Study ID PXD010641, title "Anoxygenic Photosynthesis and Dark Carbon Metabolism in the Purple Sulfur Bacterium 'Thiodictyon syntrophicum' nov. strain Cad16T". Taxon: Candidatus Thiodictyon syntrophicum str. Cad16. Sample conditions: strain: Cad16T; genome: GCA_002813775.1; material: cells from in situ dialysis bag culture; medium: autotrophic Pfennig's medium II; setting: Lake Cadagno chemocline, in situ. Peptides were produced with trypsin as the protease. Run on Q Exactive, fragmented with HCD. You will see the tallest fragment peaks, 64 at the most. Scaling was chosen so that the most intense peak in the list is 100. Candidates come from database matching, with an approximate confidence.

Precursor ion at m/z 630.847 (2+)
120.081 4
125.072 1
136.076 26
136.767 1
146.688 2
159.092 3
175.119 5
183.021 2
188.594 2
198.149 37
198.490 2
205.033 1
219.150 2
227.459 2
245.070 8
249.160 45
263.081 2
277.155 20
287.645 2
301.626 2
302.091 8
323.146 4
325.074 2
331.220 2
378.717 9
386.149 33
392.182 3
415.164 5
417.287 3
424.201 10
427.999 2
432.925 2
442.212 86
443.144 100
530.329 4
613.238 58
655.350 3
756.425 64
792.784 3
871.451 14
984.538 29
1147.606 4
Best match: IYIDPEELLR, 99%
PTMs: none
Formula: C58H93N13O18
Calculated monoisotopic mass: 1259.6762 Da
Intensity explained: 36%
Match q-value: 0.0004
Source protein: Ferredoxin (THSYN_16375, A0A2K8U9V7)
Species: Candidatus Thiodictyon
Measured neutral mass: 1259.679 Da
Residues whose order the peaks leave open: P5-E6, E7-L9
Peak annotations: 175.119 y1, 530.329 y4, 756.425 y6, 378.717 y6 2+, 871.451 y7, 984.538 y8, 1147.606 y9, 277.155 b2, 249.160 a2, 392.182 internal-YID, 136.076 imm Y